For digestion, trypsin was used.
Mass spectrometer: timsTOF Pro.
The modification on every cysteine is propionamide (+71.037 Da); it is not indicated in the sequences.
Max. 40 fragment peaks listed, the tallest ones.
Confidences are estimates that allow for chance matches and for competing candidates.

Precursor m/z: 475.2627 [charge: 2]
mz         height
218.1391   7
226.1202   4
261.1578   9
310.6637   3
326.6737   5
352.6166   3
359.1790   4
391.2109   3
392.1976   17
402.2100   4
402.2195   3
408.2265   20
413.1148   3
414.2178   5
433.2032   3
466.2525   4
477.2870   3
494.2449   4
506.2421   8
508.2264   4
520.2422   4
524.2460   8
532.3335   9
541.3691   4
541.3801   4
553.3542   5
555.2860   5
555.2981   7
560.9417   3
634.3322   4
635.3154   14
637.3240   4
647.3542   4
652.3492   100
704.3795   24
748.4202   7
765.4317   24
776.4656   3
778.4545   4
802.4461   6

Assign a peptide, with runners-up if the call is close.
SPIPFFNK
Probability correct: 0.99

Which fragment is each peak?
mz,ion
261.1578,y2
408.2265,y3
555.2981,y4
652.3492,y5
326.6737,y5 2+
765.4317,y6
635.3154,y5-NH3
466.2525,precursor-H2O 2+
392.1976,int. PFF
506.2421,int. PFFN

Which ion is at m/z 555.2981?
m/z 555.2981: y4, the last 4 residues (FFNK), charge 1+.

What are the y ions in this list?
y2, y3, y4, y5 and y6.

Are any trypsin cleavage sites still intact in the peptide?
There are none.